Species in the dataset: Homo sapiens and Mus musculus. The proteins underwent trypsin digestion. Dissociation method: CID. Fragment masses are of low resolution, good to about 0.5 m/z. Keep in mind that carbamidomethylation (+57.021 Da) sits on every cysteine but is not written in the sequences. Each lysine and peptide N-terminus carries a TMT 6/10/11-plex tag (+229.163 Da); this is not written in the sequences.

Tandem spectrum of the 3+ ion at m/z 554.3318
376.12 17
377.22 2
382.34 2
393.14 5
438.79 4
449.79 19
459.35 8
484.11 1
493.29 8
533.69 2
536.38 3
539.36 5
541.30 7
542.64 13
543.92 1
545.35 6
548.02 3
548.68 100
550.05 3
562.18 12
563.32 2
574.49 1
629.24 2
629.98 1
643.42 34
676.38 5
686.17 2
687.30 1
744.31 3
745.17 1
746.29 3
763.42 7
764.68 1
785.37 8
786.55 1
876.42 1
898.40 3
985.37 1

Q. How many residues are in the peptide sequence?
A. Length: 11 residues.

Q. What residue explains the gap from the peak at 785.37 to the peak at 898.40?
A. The distance between the peaks is 113.03, which fits the residue mass of leucine or isoleucine (L/I), 113.08.

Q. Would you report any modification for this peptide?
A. None.

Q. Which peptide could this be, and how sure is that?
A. NTALGVISNWK - very strong

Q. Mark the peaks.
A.
y1+ 376.12
y1+ M+1 377.22
b6++ 393.14
y5++ 438.79
b7++ 449.79
b8++ 493.29
b9-H2O++ 541.30
y2+ 562.18
y2+ M+1 563.32
b10++ 643.42
y3+ 676.38
y4-NH3+ 746.29
y4+ 763.42
b6+ 785.37
b6+ M+1 786.55
y5+ 876.42
b7+ 898.40

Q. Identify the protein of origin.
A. Nitric oxide synthase 1 (Nos1, Q9Z0J4, Mus musculus), residues 1070 to 1080.

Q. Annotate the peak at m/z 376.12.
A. m/z: 376.12 | Ion: y1+ | Description: the last residue (K), charge 1+

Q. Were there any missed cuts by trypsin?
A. None were missed.